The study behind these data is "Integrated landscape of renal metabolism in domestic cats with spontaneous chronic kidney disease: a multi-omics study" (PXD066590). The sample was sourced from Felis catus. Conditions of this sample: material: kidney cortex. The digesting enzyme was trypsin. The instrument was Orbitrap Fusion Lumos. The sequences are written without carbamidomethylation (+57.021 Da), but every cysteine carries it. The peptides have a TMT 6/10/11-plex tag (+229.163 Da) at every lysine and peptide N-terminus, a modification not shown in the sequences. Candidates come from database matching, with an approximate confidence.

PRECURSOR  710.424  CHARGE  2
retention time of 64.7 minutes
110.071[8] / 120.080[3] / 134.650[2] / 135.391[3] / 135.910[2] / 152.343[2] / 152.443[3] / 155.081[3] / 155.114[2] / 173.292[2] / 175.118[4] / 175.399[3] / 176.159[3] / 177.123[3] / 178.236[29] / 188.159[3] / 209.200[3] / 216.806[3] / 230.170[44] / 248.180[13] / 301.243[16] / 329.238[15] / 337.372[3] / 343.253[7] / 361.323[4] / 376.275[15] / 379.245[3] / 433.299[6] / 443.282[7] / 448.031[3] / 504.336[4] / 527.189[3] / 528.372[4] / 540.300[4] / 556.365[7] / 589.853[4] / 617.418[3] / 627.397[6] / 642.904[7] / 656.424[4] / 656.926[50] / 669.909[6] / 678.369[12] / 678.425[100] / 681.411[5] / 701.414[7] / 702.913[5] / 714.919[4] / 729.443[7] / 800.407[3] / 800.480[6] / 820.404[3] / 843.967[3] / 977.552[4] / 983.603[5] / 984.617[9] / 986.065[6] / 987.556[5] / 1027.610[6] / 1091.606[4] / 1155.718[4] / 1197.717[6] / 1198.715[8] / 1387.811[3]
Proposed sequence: VNLAM[Oxidation]NVGK
P(correct): 99%
Modified residues: oxidation on M5 | Molecular formula: C56[13C]8H112N14[15N]2O17S | Theoretical neutral mass: 1418.8321 Da | Explained intensity: 48% | Bonds covered: 6 of 8 | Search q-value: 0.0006 | Protein: Pyruvate kinase PKM (PKM, P11979) | Measured neutral mass: 1418.833 Da
Matched peaks: 230.170 -> cleaved tag, 301.243 -> a_1, 329.238 -> b_1, 376.275 -> y_1, 433.299 -> y_2, 443.282 -> b_2, 528.372 -> a_3, 556.365 -> b_3, 627.397 -> b_4, 678.425 -> precursor-CH4SO++, 701.414 -> precursor-H2O++, 729.443 -> y_5-CH4SO, 800.480 -> y_6-CH4SO, 977.552 -> y_7, 987.556 -> b_7, 1027.610 -> y_8-CH4SO, 1091.606 -> y_8